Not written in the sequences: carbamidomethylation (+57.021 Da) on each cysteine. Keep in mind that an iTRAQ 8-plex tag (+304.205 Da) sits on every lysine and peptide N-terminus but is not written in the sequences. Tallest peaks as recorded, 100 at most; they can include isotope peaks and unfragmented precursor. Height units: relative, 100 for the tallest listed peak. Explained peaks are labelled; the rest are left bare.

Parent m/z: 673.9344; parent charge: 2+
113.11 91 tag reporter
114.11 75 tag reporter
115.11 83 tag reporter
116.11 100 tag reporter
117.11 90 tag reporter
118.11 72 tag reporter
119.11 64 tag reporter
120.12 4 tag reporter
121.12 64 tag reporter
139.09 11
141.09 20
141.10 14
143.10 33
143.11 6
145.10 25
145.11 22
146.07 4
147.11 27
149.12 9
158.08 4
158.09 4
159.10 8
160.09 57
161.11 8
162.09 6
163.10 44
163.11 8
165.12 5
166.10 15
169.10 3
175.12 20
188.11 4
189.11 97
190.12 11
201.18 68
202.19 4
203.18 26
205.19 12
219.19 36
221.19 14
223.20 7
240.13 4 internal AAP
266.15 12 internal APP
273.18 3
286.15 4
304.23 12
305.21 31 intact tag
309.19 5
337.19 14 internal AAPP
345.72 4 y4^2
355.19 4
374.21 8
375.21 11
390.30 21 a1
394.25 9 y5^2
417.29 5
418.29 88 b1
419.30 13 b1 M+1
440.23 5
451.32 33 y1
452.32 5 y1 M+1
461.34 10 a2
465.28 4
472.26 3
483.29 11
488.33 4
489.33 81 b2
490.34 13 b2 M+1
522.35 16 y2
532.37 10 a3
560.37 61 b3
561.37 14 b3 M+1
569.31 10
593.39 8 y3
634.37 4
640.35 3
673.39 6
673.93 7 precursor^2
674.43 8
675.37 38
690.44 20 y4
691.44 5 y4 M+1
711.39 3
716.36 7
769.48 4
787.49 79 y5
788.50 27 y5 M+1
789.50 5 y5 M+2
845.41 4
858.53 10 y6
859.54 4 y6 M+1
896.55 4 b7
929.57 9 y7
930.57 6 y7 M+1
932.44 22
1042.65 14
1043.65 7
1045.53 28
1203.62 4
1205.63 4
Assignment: LAAPPAAK
Conf.: secure
Mods: only the fixed ones; Chemical formula: C48[13C]14H107N15[15N]2O15; Share of listed intensity explained: 59%; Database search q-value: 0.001; Taxon: Microcystis aeruginosa; Precursor neutral mass: 1345.854 Da; Residues whose order the peaks leave open: none

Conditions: Source organism: Microcystis aeruginosa. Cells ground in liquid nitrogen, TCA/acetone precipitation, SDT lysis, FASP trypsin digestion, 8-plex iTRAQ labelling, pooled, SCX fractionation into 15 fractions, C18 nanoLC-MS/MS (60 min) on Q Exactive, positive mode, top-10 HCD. Sample details: strain: FACHB-905; material: cells; medium: BG-11 with varied phosphorus; time: 7 days; mixed conditions: phosphorus 5.4 mg/L (2 replicates), 0.054 mg/L (3 replicates), 0 mg/L (3 replicates); fraction: SCX fraction 6. The proteins were cleaved with trypsin. The mass spectrometer used was Q Exactive HF, with HCD as the fragmentation method.